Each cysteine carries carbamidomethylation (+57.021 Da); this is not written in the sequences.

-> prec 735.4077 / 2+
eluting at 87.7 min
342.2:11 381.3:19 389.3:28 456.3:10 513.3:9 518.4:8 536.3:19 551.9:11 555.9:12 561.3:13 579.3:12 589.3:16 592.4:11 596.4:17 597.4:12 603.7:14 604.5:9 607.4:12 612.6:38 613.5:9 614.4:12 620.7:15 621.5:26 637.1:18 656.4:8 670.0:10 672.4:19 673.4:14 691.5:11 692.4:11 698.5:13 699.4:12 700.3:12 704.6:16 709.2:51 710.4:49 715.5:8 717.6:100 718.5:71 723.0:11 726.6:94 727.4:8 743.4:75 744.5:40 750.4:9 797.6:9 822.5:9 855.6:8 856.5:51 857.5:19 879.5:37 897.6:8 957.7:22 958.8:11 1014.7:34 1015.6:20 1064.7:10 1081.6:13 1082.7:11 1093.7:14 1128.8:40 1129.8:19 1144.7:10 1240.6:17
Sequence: IDINGTLPTGVYAK(+8.01), 99%
Modifications: a heavy SILAC label on K14
Formula: C60[13C]6H108N14[15N]2O21
Precursor mass error: -0.6 ppm
Share of listed intensity explained: 43%
Backbone bonds with an ion: 7 of 13
Measured neutral mass: 1468.801 Da
Residues whose order the peaks leave open: I1-D2, P8-V11, Y12-K14
Peak labels:
ion	m/z
b3	342.2
y3	389.3
b4	456.3
b5	513.3
b6-H2O	596.4
b6	614.4
y12^2	621.5
prec-H2O^2	726.6
y7	743.4
y7 iso1	744.5
y8	856.5
y8 iso1	857.5
a9	897.6
y9	957.7
y9 iso1	958.8
y10	1014.7
y10 iso1	1015.6
b11-NH3	1064.7
b11	1081.6
b11 iso1	1082.7
y11	1128.8
y11 iso1	1129.8

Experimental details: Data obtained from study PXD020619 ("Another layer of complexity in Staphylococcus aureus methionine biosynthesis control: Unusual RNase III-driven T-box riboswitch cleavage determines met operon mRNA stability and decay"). The sample derives from Staphylococcus aureus subsp. aureus str. Newman. Enzyme used for proteolysis: trypsin. Fragmentation was done with CID. Fragment masses are of low resolution, good to about 0.5 m/z.